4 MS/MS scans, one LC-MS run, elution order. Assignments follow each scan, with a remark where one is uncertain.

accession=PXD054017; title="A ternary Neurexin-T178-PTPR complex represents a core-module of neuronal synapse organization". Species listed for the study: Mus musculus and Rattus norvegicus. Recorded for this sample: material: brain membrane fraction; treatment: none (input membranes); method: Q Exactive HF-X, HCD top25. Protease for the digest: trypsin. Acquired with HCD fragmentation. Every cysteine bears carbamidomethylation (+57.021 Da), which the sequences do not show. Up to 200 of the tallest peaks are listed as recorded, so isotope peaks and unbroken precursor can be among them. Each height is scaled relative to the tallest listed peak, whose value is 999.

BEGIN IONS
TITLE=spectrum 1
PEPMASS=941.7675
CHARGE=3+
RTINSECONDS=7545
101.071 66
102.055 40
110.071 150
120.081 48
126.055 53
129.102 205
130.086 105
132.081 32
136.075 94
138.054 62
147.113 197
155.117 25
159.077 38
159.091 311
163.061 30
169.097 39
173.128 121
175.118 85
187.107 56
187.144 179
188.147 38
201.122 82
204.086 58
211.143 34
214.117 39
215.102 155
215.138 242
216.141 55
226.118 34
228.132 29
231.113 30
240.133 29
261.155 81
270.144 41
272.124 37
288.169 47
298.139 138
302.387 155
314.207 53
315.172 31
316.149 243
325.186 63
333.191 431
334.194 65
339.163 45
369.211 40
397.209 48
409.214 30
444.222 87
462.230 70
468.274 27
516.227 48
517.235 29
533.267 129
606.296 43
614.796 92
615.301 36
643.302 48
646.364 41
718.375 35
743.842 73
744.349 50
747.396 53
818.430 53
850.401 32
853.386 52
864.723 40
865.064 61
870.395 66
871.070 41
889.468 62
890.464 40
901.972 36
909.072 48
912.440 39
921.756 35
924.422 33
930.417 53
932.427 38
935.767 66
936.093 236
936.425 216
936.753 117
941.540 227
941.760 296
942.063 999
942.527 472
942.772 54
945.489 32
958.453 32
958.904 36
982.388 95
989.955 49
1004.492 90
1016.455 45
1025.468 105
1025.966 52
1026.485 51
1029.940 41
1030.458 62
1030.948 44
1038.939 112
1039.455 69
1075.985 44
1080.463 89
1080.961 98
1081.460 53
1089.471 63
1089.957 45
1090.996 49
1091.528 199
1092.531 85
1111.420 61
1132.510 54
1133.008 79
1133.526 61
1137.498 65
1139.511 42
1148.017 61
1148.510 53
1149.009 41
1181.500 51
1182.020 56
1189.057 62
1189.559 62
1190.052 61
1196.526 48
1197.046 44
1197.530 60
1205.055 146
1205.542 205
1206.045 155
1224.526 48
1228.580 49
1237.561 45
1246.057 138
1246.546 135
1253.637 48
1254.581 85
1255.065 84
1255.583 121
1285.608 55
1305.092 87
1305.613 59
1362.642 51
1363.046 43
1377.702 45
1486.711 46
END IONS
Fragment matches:
mz,ion
147.113,y(1)
333.191,y(2)
462.230,y(3)
533.267,y(4)
646.364,y(5)
747.396,y(6)
818.430,y(7)
889.468,y(8)
1004.492,y(9)
1091.528,y(10)
1228.580,y(11)
614.796,y(11)^2+
1285.608,y(12)
1486.711,y(14)
743.842,y(14)^2+
932.427,y(17)^2+
989.955,y(18)^2+
1025.468,y(19)^2+
1090.996,y(20)^2+
1148.017,y(21)^2+
1205.055,y(22)^2+
1254.581,y(23)^2+
1305.092,y(24)^2+
870.395,y(24)^3+
1362.642,y(25)^2+
215.102,b(2)
316.149,b(3)
643.302,b(6)
1111.420,b(10)
1224.526,b(11)
1038.939,b(20)^2+
1089.471,b(21)^2+
1181.500,b(23)^2+
1246.057,b(24)^2+
129.102,y(1)-H2O
130.086,y(1)-NH3
444.222,y(3)-H2O
516.227,y(4)-NH3
315.172,y(5)-NH3^2+
606.296,y(11)-NH3^2+
1016.455,y(19)-H2O^2+
1139.511,y(21)-NH3^2+
1196.526,y(22)-NH3^2+
298.139,b(3)-H2O
397.209,b(4)-H2O
958.904,b(18)-H2O^2+
1029.940,b(20)-H2O^2+
1030.458,b(20)-NH3^2+
1080.463,b(21)-H2O^2+
1137.498,b(22)-NH3^2+
1237.561,b(24)-NH3^2+
187.107,a(2)
615.301,a(6)
935.767,prec-H2O^3+
936.093,prec-NH3^3+
941.760,prec^3+
173.128,internal TV-CO
187.144,internal TI-CO
201.122,internal TV
214.117,internal VN
215.138,internal TI
228.132,internal IN
102.055,imm(E)
110.071,imm(H)
159.091,imm(W)
188.147,internal TI-CO M+1
216.141,internal TI M+1
334.194,y(2) M+1
517.235,y(4)-NH3 M+1
744.349,y(14)^2+ M+1
890.464,y(8) M+1
936.425,prec-NH3^3+ M+1
936.753,prec-NH3^3+ M+2
1025.966,y(19)^2+ M+1
1030.948,b(20)-NH3^2+ M+1
1039.455,b(20)^2+ M+1
1080.961,b(21)-H2O^2+ M+1
1081.460,b(21)-H2O^2+ M+2
1089.957,b(21)^2+ M+1
1092.531,y(10) M+1
1148.510,y(21)^2+ M+1
1149.009,y(21)^2+ M+2
1182.020,b(23)^2+ M+1
1197.046,y(22)-NH3^2+ M+1
1197.530,y(22)-NH3^2+ M+2
1205.542,y(22)^2+ M+1
1206.045,y(22)^2+ M+2
1246.546,b(24)^2+ M+1
1255.065,y(23)^2+ M+1
1255.583,y(23)^2+ M+2
1305.613,y(24)^2+ M+1
Potential peptides:
* VDTVNNMADELINSGHSDAATIAEWK and a sodium ion in place of a proton (+21.982 Da), position not fixed by the fragments (confidence 0.90)
Neutral mass: 2822.281 Da

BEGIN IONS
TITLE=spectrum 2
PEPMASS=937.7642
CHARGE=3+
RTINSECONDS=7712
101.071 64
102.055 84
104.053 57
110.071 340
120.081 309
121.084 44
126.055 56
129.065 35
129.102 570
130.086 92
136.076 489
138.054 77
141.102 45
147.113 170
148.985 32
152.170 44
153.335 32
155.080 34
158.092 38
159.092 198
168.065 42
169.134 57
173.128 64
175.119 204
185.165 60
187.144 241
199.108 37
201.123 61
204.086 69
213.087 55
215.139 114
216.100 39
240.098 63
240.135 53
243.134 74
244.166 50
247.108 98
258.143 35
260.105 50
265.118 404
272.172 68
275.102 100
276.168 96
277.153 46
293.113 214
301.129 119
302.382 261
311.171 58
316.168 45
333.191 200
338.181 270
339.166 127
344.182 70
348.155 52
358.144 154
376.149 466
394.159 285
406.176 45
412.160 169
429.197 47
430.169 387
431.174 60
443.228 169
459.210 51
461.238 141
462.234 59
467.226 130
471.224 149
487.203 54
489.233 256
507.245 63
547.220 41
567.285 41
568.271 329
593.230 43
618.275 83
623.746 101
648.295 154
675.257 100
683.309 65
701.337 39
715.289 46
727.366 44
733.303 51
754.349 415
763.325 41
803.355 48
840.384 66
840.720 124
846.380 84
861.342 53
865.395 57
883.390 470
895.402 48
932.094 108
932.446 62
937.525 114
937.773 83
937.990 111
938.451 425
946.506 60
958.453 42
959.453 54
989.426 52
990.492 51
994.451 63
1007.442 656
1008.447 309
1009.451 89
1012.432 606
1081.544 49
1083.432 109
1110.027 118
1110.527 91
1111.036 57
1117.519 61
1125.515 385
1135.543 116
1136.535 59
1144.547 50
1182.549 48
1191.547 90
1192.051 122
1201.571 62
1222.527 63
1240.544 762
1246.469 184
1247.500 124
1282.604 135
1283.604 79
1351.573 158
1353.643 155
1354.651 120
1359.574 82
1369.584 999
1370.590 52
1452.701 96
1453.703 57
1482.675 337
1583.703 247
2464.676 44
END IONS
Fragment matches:
mz,ion
147.113,y(1)
333.191,y(2)
462.234,y(3)
648.295,y(5)
763.325,y(6)
1007.442,y(8)
1135.543,y(9)
568.271,y(9)^2+
1282.604,y(10)
1353.643,y(11)
1452.701,y(12)
1110.027,y(19)^2+
1191.547,y(20)^2+
840.384,y(21)^3+
293.113,b(2)
430.169,b(3)
593.230,b(4)
1083.432,b(9)
1246.469,b(10)
623.746,b(10)^2+
1359.574,b(11)
129.102,y(1)-H2O
130.086,y(1)-NH3
316.168,y(2)-NH3
989.426,y(8)-H2O
1117.519,y(9)-H2O
958.453,y(16)-NH3^2+
1182.549,y(20)-H2O^2+
275.102,b(2)-H2O
412.160,b(3)-H2O
102.055,a(1)
265.118,a(2)
932.094,prec-NH3^3+
358.144,internal HYG
675.257,internal PFDGEE
110.071,imm(H)
120.081,imm(F)
136.076,imm(Y)
159.092,imm(W)
121.084,imm(F) M+1
431.174,b(3) M+1
840.720,y(21)^3+ M+1
1008.447,y(8) M+1
1009.451,y(8) M+2
1110.527,y(19)^2+ M+1
1111.036,y(19)^2+ M+2
1136.535,y(9) M+1
1192.051,y(20)^2+ M+1
1283.604,y(10) M+1
1354.651,y(11) M+1
1453.703,y(12) M+1
Potential peptides:
* EYHYGNN[Deamidated]FGYIVAFKPFDGEEWK (confidence 0.55)
* EYHYGN[Deamidated]NFGYIVAFKPFDGEEWK (confidence 0.40)
Neutral mass: 2810.271 Da

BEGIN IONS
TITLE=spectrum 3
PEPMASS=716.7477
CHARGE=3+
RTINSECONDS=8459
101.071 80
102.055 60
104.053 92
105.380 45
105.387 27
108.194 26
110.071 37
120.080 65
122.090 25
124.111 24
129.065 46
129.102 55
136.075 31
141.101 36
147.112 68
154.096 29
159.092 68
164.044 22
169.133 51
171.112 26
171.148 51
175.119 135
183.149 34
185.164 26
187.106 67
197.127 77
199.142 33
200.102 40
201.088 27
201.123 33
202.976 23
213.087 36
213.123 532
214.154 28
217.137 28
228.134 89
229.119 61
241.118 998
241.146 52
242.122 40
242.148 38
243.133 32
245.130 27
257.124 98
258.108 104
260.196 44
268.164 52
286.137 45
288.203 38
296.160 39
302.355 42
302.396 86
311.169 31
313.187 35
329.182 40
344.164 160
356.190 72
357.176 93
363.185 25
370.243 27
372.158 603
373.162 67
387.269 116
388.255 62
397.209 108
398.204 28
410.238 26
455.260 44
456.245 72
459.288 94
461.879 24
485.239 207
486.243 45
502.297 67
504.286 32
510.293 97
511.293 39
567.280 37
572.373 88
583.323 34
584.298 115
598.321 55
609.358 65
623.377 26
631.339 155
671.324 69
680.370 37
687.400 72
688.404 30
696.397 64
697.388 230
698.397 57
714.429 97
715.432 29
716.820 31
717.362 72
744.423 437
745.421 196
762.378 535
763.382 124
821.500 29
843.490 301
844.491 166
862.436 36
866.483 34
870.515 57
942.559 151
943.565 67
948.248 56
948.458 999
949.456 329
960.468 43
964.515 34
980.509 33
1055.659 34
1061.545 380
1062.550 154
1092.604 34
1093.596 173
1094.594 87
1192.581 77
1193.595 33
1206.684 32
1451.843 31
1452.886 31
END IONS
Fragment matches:
mz,ion
147.112,y(1)
260.196,y(2)
388.255,y(3)
459.288,y(4)
572.373,y(5)
687.400,y(6)
744.423,y(7)
843.490,y(8)
942.559,y(9)
1451.843,y(14)
129.065,b(2)
258.108,b(3)
357.176,b(4)
456.245,b(5)
584.298,b(6)
697.388,b(7)
1093.596,b(11)
129.102,y(1)-H2O
122.090,y(2)-NH3^2+
370.243,y(3)-H2O
567.280,b(6)-NH3
101.071,a(2)
329.182,a(4)
268.164,internal PVA
286.137,internal GQ[Deamidated]V
313.187,internal IAQ
397.209,internal PVAE
510.293,internal PVAEI
609.358,internal PVAEIV
102.055,imm(E)
511.293,internal PVAEI M+1
688.404,y(6) M+1
698.397,b(7) M+1
745.421,y(7) M+1
844.491,y(8) M+1
943.565,y(9) M+1
1094.594,b(11) M+1
Potential peptides:
* AGQ[Deamidated]VVQIPVAEIVVGDIAQIK (confidence 0.60)
* AGQVVQ[Deamidated]IPVAEIVVGDIAQIK (confidence 0.35)
Neutral mass: 2147.221 Da

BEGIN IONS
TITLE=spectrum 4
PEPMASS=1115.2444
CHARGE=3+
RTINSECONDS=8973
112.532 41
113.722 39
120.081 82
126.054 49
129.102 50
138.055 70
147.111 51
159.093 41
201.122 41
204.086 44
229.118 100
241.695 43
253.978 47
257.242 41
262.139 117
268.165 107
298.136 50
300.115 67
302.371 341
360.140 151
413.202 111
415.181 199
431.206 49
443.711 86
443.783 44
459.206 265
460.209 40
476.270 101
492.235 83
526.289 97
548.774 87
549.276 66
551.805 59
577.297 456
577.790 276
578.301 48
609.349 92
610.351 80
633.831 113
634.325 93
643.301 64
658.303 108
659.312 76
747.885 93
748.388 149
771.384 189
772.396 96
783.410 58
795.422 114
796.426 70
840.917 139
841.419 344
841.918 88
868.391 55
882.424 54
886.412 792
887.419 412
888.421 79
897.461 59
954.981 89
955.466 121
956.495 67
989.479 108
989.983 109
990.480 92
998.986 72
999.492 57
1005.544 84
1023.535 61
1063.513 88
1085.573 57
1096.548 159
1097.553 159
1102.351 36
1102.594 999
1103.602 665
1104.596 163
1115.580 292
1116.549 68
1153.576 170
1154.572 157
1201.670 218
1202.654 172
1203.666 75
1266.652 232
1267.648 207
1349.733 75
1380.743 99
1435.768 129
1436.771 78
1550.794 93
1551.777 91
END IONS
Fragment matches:
mz,ion
147.111,y(1)
262.139,y(2)
476.270,y(4)
1005.544,y(9)
1102.594,y(10)
551.805,y(10)^2+
1201.670,y(11)
1435.768,y(13)
1550.794,y(14)
360.140,b(3)
459.206,b(4)
658.303,b(6)
771.384,b(7)
886.412,b(8)
443.711,b(8)^2+
492.235,b(9)^2+
1096.548,b(10)
548.774,b(10)^2+
1153.576,b(11)
1266.652,b(12)
633.831,b(12)^2+
747.885,b(14)^2+
783.410,b(15)^2+
840.917,b(16)^2+
897.461,b(17)^2+
954.981,b(18)^2+
129.102,y(1)-H2O
1085.573,y(10)-NH3
868.391,b(8)-H2O
989.479,b(19)-H2O^2+
1063.513,b(20)-NH3^2+
431.206,a(4)
201.122,internal LD-CO
229.118,internal LD
268.165,internal PLG
300.115,internal PSD
413.202,internal PSDL
415.181,internal LDAD
526.289,internal PSDLI
120.081,imm(F)
460.209,b(4) M+1
549.276,b(10)^2+ M+1
634.325,b(12)^2+ M+1
659.312,b(6) M+1
748.388,b(14)^2+ M+1
772.396,b(7) M+1
887.419,b(8) M+1
888.421,b(8) M+2
989.983,b(19)-H2O^2+ M+1
990.480,b(19)-H2O^2+ M+2
1097.553,b(10) M+1
1103.602,y(10) M+1
1104.596,y(10) M+2
1154.572,b(11) M+1
1202.654,y(11) M+1
1203.666,y(11) M+2
1267.648,b(12) M+1
1436.771,y(13) M+1
1551.777,y(14) M+1
Potential peptides:
* [Formyl]-GHHVAQLDPLGILDADLDSFVPSDLITTIDK (confidence 0.85)
Formula: C149H235N37O50
Intensity explained: 72%
Neutral mass: 3342.711 Da